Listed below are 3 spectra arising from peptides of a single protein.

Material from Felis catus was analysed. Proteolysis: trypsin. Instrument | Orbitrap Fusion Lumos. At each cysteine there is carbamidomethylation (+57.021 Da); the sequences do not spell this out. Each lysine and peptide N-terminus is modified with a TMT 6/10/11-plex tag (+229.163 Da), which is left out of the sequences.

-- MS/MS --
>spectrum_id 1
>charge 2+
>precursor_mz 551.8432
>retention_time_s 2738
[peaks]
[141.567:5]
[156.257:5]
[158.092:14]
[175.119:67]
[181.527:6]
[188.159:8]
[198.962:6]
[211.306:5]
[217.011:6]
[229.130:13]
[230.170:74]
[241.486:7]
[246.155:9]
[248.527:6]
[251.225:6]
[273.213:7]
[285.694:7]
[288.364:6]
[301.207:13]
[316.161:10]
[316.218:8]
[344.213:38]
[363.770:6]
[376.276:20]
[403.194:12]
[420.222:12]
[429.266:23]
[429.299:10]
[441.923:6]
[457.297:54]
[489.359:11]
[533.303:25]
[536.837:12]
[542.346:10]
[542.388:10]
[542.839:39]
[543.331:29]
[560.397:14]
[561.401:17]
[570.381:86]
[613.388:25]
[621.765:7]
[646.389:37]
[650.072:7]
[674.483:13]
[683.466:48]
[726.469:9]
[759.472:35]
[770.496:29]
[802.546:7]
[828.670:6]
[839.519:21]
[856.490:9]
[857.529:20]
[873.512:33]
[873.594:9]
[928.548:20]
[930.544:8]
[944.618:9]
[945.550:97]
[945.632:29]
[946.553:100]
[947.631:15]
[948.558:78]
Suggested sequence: NLILSSAR, probability 0.99
Peaks accounted for: 175.119 = y1, 246.155 = y2, 420.222 = y4, 533.303 = y5, 646.389 = y6, 759.472 = y7, 344.213 = b1, 457.297 = b2, 570.381 = b3, 683.466 = b4, 770.496 = b5, 857.529 = b6, 158.092 = y1-NH3, 229.130 = y2-NH3, 316.161 = y3-NH3, 403.194 = y4-NH3, 839.519 = b6-H2O, 316.218 = a1, 429.299 = a2, 542.388 = a3, 542.839 = precursor-H2O²⁺, 543.331 = precursor-NH3²⁺, 230.170 = intact tag

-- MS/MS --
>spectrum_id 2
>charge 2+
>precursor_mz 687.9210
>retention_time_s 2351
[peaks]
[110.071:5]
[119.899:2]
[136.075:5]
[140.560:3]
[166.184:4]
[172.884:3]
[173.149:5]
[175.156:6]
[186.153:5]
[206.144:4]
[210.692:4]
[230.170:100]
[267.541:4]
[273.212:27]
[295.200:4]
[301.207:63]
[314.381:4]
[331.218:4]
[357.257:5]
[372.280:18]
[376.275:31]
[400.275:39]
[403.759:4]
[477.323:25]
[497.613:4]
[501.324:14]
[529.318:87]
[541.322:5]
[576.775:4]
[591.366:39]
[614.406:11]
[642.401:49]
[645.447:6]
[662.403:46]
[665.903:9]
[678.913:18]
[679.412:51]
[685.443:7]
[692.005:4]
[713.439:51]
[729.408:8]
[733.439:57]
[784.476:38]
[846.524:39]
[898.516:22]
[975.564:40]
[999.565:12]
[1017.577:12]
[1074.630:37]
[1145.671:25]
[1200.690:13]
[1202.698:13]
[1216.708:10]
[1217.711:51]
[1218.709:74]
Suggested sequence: AVELAANTK, probability 0.99
Peaks accounted for: 376.275 = y1, 477.323 = y2, 591.366 = y3, 662.403 = y4, 733.439 = y5, 846.524 = y6, 975.564 = y7, 1074.630 = y8, 301.207 = b1, 400.275 = b2, 529.318 = b3, 642.401 = b4, 713.439 = b5, 784.476 = b6, 898.516 = b7, 999.565 = b8, 273.212 = a1, 372.280 = a2, 501.324 = a3, 614.406 = a4, 685.443 = a5, 678.913 = precursor-H2O²⁺, 679.412 = precursor-NH3²⁺, 230.170 = intact tag

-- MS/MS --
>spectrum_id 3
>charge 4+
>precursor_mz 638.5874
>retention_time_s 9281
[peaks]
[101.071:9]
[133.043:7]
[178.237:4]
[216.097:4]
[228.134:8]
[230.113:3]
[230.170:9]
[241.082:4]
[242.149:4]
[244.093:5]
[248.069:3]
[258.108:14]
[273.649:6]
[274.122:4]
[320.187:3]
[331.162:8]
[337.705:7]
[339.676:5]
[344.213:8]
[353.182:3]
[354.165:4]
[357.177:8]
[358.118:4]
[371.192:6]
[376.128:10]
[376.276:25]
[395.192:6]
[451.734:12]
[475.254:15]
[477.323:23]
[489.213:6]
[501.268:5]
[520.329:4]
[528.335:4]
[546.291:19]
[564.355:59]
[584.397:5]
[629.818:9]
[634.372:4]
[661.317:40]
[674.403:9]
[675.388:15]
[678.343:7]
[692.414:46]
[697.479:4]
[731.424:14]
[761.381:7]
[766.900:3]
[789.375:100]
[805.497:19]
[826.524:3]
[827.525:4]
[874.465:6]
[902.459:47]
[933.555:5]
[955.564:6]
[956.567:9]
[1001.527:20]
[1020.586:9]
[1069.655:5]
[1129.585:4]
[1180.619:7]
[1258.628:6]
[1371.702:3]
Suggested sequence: NMADQIVQEICSQIQSTK, probability 0.99
Peaks accounted for: 376.276 = y1, 477.323 = y2, 564.355 = y3, 692.414 = y4, 805.497 = y5, 933.555 = y6, 1020.586 = y7, 1180.619 = y8, 344.213 = b1, 475.254 = b2, 546.291 = b3, 661.317 = b4, 789.375 = b5, 902.459 = b6, 1001.527 = b7, 1129.585 = b8, 1258.628 = b9, 1371.702 = b10, 674.403 = y4-H2O, 675.388 = y4-NH3, 337.705 = y4-H2O²⁺, 766.900 = y11-H2O²⁺, 761.381 = a5, 874.465 = a6, 216.097 = internal SQ, 228.134 = internal VQ, 230.113 = internal QE-CO, 242.149 = internal QI, 244.093 = internal DQ, 248.069 = internal CS, 258.108 = internal QE, 274.122 = internal IC, 353.182 = internal QEI-H2O, 357.177 = internal DQI, 358.118 = internal CSQ-H2O, 371.192 = internal QEI, 376.128 = internal CSQ, 489.213 = internal ICSQ, 101.071 = Imm-Q, 133.043 = Imm-C(cam), 230.170 = intact tag

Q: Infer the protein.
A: Transketolase (TKT, A0ABI7YVR3).

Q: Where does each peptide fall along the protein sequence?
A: NMADQIVQEICSQIQSTK (328-345), AVELAANTK (520-528), NLILSSAR (606-613).

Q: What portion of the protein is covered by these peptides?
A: Of 686 residues, they cover 35 (5%).